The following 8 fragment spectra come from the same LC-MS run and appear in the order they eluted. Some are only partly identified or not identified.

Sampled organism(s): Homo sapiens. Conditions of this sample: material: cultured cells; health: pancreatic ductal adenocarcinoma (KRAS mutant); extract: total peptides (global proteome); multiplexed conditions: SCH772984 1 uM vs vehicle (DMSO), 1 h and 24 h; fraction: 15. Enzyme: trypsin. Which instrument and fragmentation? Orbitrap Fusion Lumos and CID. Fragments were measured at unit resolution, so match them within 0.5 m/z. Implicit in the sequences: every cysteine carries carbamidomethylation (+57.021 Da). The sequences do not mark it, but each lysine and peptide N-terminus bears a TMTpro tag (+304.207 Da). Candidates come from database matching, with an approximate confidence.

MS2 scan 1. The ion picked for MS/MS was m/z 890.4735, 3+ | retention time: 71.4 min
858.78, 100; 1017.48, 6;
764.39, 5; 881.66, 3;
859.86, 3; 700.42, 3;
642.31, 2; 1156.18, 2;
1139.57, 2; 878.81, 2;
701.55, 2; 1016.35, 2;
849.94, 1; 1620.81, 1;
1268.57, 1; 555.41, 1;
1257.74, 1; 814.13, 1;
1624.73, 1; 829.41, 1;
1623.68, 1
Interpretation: AEAGPVTLGTTVDTTHLENVSPR
Est. probability: 0.60
Alternative assignments: another sequence or form - 0.40
Precursor neutral mass: 2668.399 Da
Assignments: b6 = 829.41, y11 = 1268.57

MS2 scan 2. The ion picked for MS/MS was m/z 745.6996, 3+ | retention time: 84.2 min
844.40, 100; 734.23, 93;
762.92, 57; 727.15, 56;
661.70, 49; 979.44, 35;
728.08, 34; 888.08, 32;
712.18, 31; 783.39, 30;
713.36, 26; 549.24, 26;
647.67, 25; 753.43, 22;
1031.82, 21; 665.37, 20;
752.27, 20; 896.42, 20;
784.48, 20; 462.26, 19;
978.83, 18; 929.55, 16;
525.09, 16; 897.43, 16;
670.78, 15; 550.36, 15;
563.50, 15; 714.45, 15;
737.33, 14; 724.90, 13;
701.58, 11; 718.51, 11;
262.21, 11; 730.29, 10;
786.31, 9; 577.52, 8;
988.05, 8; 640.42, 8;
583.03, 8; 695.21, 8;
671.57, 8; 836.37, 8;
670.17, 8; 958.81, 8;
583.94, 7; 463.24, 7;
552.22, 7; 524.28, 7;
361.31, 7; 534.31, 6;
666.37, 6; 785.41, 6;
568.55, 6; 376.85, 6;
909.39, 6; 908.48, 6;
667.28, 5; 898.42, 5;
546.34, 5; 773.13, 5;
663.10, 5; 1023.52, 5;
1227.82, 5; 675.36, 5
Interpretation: SCISPCGSWIAYSTVSR
Est. probability: 0.99
Calculated monoisotopic mass: 2234.0785 Da
From protein: U3 small nucleolar RNA-associated protein 4 homolog (UTP4, Q969X6)
Taxon: Homo sapiens
Precursor neutral mass: 2234.077 Da
Assignments: y2 = 262.21, y3 = 361.31, y4 = 462.26, y4 13C = 463.24, a2 = 524.28, y5 = 549.24, b2 = 552.22, b8^2+ = 577.52, b3 = 665.37, b3 13C = 666.37, b9^2+ = 670.78, y6-NH3 = 695.21, y6 = 712.18, b10^2+ = 727.15, b4 = 752.27, b11-H2O^2+ = 753.43, y7 = 783.39, y7 13C = 784.48, y14^2+ = 786.31, y8 = 896.42

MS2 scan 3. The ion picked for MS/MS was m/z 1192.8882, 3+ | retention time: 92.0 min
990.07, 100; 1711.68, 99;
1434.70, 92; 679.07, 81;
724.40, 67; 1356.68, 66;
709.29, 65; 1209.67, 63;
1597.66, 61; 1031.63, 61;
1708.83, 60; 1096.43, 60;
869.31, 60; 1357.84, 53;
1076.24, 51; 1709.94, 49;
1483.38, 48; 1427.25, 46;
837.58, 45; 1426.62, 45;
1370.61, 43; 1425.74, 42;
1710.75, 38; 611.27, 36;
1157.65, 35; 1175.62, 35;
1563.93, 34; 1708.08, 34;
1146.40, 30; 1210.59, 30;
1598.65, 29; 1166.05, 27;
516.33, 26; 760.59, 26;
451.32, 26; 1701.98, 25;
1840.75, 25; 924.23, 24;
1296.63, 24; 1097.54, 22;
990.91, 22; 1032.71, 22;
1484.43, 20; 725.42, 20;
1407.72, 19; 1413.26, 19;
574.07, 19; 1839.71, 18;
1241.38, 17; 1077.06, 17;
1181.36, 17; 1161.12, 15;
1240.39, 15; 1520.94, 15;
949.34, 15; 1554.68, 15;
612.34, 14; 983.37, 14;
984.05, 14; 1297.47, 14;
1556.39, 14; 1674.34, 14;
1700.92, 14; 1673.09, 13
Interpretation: CEDCGGLLSEGDNQGCYPLDGHILCK isolated at M+1
Est. probability: 0.85
Alternative assignments: another sequence or form - 0.15
Calculated monoisotopic mass: 3574.6446 Da
From protein: Lipoma-preferred partner (LPP, Q93052)
Taxon: Homo sapiens
Precursor neutral mass: 3575.643 Da (M+1 peak)
Assignments: y1 = 451.32, y6^2+ = 516.33, y7^2+ = 574.07, y2 = 611.27, y2 13C = 612.34, y9^2+ = 679.07, b3 = 709.29, y3 = 724.40, y3 13C = 725.42, y10^2+ = 760.59, y4 = 837.58, b4 = 869.31, b15^2+ = 949.34, b6 = 983.37, y14^2+ = 990.07, y6 = 1031.63, y6 13C = 1032.71, y16^2+ = 1076.24, b7 = 1096.43, b7 13C = 1097.54, y7 = 1146.40, b8 = 1209.67, b8 13C = 1210.59, y19^2+ = 1240.39, b9 = 1296.63, b9 13C = 1297.47, y9 = 1356.68, y9 13C = 1357.84, b23^2+ = 1426.62, b24^2+ = 1483.38, y25^2+ = 1556.39, b12 = 1597.66, b12 13C = 1598.65, b13 = 1711.68, b14 = 1839.71, b14 13C = 1840.75

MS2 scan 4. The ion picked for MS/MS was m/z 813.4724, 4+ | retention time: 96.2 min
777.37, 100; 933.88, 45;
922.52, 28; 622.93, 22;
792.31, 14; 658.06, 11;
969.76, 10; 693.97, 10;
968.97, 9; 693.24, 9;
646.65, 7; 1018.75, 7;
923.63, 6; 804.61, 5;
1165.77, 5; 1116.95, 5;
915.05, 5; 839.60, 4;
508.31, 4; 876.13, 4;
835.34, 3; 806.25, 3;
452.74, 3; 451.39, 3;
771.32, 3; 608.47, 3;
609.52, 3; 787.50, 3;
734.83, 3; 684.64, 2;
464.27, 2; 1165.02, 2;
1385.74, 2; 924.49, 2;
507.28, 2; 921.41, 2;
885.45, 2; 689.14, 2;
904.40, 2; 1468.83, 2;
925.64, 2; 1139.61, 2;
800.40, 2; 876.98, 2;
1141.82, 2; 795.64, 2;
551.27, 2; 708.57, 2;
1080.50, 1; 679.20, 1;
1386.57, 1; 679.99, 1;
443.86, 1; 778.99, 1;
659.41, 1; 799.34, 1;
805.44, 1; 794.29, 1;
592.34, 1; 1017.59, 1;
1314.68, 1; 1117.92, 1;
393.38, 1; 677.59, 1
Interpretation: SLQTTSPPVVAPGNEN(deam)GLAVPVPLRK
Est. probability: 0.85
Alternative assignments: another sequence or form - 0.15
Calculated monoisotopic mass: 3249.8582 Da
From protein: Serine/threonine-protein kinase 10 (STK10, O94804)
Taxon: Homo sapiens
Precursor neutral mass: 3249.860 Da
Assignments: y1 = 451.39, y15^3+ = 622.93, y16^3+ = 646.65, b10^2+ = 658.06, b11^2+ = 693.24, y20^3+ = 777.37, y21^3+ = 806.25, b5 = 835.34, y14-H2O^2+ = 876.13, b6 = 922.52, b6 13C = 923.63, y15^2+ = 933.88, y16^2+ or b17-H2O^2+ = 968.97, y17^2+ = 1018.75, b11 = 1385.74, b11 13C = 1386.57

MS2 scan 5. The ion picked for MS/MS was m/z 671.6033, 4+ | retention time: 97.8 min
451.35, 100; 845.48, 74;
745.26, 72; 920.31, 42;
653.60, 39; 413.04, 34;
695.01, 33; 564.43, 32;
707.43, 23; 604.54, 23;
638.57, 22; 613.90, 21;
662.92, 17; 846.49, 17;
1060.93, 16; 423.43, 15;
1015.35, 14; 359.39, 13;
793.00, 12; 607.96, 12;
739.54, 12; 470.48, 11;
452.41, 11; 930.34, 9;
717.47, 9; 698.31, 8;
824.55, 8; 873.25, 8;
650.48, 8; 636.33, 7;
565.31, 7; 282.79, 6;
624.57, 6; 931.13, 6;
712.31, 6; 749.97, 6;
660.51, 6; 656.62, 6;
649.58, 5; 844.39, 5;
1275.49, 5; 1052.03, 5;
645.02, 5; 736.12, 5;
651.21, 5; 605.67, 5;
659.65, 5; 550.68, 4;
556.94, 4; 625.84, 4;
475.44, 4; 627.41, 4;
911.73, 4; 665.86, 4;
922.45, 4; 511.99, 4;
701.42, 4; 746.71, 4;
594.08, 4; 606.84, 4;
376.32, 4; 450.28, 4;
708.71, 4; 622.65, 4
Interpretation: GLELQPQDNN(deam)GLCDPYIK
Est. probability: 0.85
Alternative assignments: GLELQPQDN(deam)NGLCDPYIK - 0.10
Calculated monoisotopic mass: 2682.3820 Da
From protein: Myoferlin (MYOF, Q9NZM1)
Taxon: Homo sapiens
Precursor neutral mass: 2682.384 Da
Assignments under the best match: y2^2+ = 282.79, b4^2+ = 359.39, y4^2+ = 413.04, b5^2+ = 423.43, y1 = 451.35, y1 13C = 452.41, y5^2+ = 470.48, b2 = 475.44, y2 = 564.43, y2 13C = 565.31, b9^2+ = 650.48, b4 = 717.47, y10^2+ = 749.97, b12^2+ = 793.00, y4 = 824.55, b5 = 845.48, b5 13C = 846.49, y13^2+ = 920.31, b14^2+ = 930.34, b16^2+ = 1060.93

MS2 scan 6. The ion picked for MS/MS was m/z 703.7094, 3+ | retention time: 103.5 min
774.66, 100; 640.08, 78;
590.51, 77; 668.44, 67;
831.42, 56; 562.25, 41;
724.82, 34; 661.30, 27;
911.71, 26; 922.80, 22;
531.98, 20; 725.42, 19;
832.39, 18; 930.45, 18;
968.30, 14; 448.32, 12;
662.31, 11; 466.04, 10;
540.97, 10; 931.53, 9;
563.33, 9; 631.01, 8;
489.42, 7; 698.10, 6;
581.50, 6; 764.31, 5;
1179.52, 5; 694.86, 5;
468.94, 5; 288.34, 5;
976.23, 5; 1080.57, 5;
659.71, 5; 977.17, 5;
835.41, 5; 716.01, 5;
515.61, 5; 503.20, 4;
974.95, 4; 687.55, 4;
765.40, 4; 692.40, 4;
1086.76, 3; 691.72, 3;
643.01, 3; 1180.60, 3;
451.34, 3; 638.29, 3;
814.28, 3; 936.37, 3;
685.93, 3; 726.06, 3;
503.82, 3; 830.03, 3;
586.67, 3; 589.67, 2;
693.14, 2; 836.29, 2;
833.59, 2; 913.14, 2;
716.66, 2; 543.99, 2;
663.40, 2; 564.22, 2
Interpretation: AIN(deam)CATSGVVGLVNCLR
Est. probability: 0.98
Calculated monoisotopic mass: 2108.1043 Da
From protein: Fatty acid synthase (FASN, P49327)
Taxon: Homo sapiens
Precursor neutral mass: 2108.106 Da
Assignments: y3 = 448.32, y8^2+ = 466.04, b2 = 489.42, b8-H2O^2+ = 531.98, b8^2+ = 540.97, y10^2+ = 543.99, y4 = 562.25, y4 13C = 563.33, b9^2+ = 590.51, b10-H2O^2+ = 631.01, b10^2+ = 640.08, y5 = 661.30, y5 13C = 662.31, b11^2+ = 668.44, b12^2+ = 724.82, b4 = 764.31, b13^2+ = 774.66, y7 = 831.42, y7 13C = 832.39, b5 = 835.41, b5 13C = 836.29, b15^2+ = 911.71, y8 = 930.45, y8 13C = 931.53, b6 = 936.37, b16^2+ = 968.30, b8 = 1080.57, b9 = 1179.52, b9 13C = 1180.60

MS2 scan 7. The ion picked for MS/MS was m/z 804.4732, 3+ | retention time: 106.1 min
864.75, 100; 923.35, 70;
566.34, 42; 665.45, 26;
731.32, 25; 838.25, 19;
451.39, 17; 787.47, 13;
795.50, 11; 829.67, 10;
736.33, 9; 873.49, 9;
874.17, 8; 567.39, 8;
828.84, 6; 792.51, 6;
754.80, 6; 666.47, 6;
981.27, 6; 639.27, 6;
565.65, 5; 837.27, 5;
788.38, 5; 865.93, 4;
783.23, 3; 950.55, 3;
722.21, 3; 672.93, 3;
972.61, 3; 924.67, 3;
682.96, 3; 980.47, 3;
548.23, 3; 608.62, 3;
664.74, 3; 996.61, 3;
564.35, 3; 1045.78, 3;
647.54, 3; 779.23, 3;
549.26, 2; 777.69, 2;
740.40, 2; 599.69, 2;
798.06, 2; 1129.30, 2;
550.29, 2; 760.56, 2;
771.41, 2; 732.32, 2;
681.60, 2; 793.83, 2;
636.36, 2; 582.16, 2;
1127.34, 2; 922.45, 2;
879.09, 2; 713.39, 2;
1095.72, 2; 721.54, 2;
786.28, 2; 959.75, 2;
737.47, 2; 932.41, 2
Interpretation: LGLLDTQTSQVLTAVDK isolated at M+1
Est. probability: 0.99
Calculated monoisotopic mass: 2409.3976 Da
From protein: Epiplakin (EPPK1, P58107)
Taxon: Homo sapiens
Precursor neutral mass: 2410.398 Da (M+1 peak)
Assignments: y1 = 451.39, y2 = 566.34, y2 13C = 567.39, y3 = 665.45, y3 13C = 666.47, b11^2+ = 731.32, y4 = 736.33, y4 13C = 737.47, b12^2+ = 787.47, b13^2+ = 838.25, b14-H2O^2+ = 864.75, b14^2+ = 873.49, b15^2+ = 923.35, y6 = 950.55

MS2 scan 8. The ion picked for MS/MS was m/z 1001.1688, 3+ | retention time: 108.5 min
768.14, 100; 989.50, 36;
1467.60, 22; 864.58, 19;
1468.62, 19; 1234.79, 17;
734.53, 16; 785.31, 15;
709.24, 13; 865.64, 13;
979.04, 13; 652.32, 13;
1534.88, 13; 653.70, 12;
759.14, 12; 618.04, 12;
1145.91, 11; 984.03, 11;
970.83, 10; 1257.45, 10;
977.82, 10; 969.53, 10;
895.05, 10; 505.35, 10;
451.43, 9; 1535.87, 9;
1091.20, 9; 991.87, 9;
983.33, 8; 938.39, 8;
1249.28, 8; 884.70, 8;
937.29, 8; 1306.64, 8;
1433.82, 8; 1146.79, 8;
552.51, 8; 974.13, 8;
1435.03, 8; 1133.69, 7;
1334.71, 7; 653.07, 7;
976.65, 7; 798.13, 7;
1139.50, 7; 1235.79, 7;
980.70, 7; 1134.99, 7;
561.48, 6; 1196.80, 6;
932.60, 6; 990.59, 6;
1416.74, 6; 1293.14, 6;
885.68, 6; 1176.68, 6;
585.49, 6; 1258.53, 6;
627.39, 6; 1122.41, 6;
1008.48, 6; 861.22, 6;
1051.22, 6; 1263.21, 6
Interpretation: GYTN(deam)GPILLAQTPICDCLGFGICR
Est. probability: 0.75
Alternative assignments: another sequence or form - 0.25
Precursor neutral mass: 3000.485 Da
Assignments: y4 = 505.35, b9^2+ = 618.04, y5 = 652.32, y6 = 709.24, y12^2+ = 734.53, b12-H2O^2+ = 759.14, b12^2+ = 768.14, y13^2+ = 785.31, y15^2+ = 884.70, b7 = 1008.48, b9 = 1234.79, b9 13C = 1235.79, b20^2+ = 1249.28, y10 = 1257.45, y10 13C = 1258.53, b11-NH3 = 1416.74, b11 = 1433.82, y12 = 1467.60, y12 13C = 1468.62, b12 = 1534.88, b12 13C = 1535.87